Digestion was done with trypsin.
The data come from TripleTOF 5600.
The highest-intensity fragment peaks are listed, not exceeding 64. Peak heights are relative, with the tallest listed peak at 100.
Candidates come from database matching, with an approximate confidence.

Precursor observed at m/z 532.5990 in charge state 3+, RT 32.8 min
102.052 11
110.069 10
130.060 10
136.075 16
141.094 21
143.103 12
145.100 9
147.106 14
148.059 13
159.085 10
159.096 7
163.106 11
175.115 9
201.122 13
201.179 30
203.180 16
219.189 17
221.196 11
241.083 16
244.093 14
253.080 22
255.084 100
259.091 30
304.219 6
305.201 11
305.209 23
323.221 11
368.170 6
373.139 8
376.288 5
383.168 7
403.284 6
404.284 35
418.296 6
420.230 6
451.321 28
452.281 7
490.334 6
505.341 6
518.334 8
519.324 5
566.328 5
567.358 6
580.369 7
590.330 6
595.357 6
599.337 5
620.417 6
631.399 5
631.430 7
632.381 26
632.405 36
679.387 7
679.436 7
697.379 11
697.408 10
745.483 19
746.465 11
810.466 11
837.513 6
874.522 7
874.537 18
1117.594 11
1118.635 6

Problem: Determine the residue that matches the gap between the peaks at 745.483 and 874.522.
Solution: They sit 129.039 apart, and that matches glutamate (E) (residue mass 129.043).

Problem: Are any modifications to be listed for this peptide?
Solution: Yes, the peptide has an iTRAQ 8-plex tag on the N-terminus.

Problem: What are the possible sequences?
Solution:
  [iTRAQ8plex]-VEVIEAGDAMEE (confidence 0.98)

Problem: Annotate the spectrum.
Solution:
404.284 → b1
259.091 → y2-H2O
632.381 → b3
305.209 → intact tag
745.483 → b4
148.059 → y1
1117.594 → b8
874.522 → b5
376.288 → a1

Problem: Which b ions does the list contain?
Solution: b1, b3, b4, b5 and b8.